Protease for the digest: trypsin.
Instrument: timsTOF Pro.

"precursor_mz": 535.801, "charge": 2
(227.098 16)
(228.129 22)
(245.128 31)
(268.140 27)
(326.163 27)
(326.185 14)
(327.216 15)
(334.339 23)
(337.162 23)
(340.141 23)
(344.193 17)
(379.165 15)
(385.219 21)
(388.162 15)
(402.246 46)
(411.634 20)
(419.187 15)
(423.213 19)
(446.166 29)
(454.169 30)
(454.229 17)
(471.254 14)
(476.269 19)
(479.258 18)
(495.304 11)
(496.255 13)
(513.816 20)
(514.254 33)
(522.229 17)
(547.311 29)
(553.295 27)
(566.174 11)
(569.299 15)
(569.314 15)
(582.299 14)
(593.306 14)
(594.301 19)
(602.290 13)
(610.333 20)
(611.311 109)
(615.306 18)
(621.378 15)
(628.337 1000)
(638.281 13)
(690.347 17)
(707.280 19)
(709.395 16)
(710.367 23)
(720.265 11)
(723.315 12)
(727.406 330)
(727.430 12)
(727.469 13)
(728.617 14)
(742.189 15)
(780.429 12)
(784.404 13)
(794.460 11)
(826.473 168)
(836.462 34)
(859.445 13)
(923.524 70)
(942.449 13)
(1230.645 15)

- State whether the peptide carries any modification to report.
  No modification to report.

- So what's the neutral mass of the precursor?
  With 1.00728 as the proton mass, (m/z − 1.00728) × 2 = 1069.587 Da.

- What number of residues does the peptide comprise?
  9 residues long.

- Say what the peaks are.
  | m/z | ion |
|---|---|
| 402.25 | y3 +VQR |
| 628.34 | y5 +PE |
| 727.41 | y6 +V |
| 826.47 | y7 +V |
| 923.52 | y8 +P |
| 245.13 | b2 +FP |
| 344.19 | b3 +V |
| 385.22 | y3-NH3 |
| 514.25 | y4-NH3 |
| 611.31 | y5-NH3 |
| 709.40 | y6-H2O |
| 326.19 | b3-H2O |
| 454.23 | int. PEVQ |

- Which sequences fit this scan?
  FPVVPEVQR
Reliability: 99%

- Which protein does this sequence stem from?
  Zona pellucida sperm-binding protein 3 (LOC113068606, A0A6P6MLG6, Carassius auratus), residues 103 to 111 (not unique: other genes encoding it, 18).

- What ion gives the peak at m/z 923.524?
  What appears at m/z 923.524 is y8, namely the last 8 residues (PVVPEVQR), charge 1+.

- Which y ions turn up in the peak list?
  y3, y5, y6, y7 and y8.

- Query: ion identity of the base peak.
  m/z 628.337 corresponds to y5, i.e. the last 5 residues (PEVQR), charge 1+.